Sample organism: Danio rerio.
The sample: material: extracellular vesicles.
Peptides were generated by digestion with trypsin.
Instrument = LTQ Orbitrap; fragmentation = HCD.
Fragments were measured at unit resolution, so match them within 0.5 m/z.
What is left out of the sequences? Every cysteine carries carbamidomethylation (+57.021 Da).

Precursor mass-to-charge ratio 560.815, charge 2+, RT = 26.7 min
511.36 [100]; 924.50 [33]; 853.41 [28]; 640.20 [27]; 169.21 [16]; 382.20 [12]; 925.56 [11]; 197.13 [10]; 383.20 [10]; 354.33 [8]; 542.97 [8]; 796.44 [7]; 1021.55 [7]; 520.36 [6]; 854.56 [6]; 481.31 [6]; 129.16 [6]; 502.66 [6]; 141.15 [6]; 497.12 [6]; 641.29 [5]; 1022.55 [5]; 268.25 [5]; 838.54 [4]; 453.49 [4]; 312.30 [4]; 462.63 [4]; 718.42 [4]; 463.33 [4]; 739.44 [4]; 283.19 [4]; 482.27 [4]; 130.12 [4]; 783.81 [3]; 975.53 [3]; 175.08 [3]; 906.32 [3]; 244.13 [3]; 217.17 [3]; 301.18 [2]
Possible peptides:
- VPAGGVSAVAHR (confidence 0.99)
Molecular formula: C48H81N17O14
Share of listed intensity explained: 80%
Bond coverage: 10 of 11
Protein: Glycerophosphodiester phosphodiesterase 1 (gde1, Q7ZUV3)
Residues: 62-73
Taxon: Danio rerio
Measured neutral mass: 1119.615 Da
Order taken from the database: S7-A8
Peaks accounted for: 511.36 y11++ | 924.50 y10+ | 853.41 y9+ | 640.20 y6+ | 169.21 a2+ | 382.20 b5+ | 925.56 y10+ isotope | 197.13 b2+ | 383.20 y3+ | 354.33 a5+ | 796.44 y8+ | 1021.55 y11+ | 854.56 y9+ isotope | 481.31 b6+ | 641.29 y6+ isotope | 1022.55 y11+ isotope | 268.25 b3+ | 312.30 y2+ | 463.33 b6-H2O+ | 739.44 y7+ | 482.27 y4+ | 175.08 y1+